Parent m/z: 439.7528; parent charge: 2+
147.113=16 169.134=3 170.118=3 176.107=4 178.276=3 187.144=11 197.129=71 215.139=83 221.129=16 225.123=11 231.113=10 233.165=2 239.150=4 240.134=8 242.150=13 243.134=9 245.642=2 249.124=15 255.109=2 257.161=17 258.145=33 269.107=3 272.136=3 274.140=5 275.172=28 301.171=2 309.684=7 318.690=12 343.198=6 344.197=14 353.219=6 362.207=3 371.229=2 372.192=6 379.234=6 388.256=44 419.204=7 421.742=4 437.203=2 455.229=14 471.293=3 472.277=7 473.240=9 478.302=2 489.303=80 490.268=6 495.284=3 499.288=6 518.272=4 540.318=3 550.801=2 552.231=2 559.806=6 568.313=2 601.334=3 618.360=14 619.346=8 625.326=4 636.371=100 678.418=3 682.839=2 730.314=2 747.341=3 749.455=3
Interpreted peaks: y1 147.113, y2 275.172, y3 388.256, y4 489.303, y5 636.371, y5++ 318.690, y6 749.455, b2 243.134, y2-H2O 257.161, y2-NH3 258.145, y3-NH3 371.229, y4-H2O 471.293, y4-NH3 472.277, y5-H2O 618.360, y5-NH3 619.346, y5-H2O++ 309.684, b2-H2O 225.123, b3-H2O 372.192, b4-H2O 473.240, a2 215.139, a3 362.207, internal FT-CO 221.129, internal FT-H2O 231.113, internal LQ 242.150, internal FT 249.124, internal TLQ 343.198, internal FTLQ 490.268
Best hit: EIFTLQK, probability 0.99
PTMs: none
Chemical formula: C41H67N9O12
Theoretical neutral mass: 877.4909 Da
Share of listed intensity explained: 71%
Bond coverage: 6 of 6
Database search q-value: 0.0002
Precursor neutral mass: 877.491 Da
Order taken from the database: none

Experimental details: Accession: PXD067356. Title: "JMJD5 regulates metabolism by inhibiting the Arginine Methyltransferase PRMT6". The study covers Homo sapiens and Mus musculus. Sample details: genotype: JMJD5 catalytically dead mutant. Proteins were digested with trypsin. Recorded with HCD fragmentation (instrument: Orbitrap Fusion Lumos).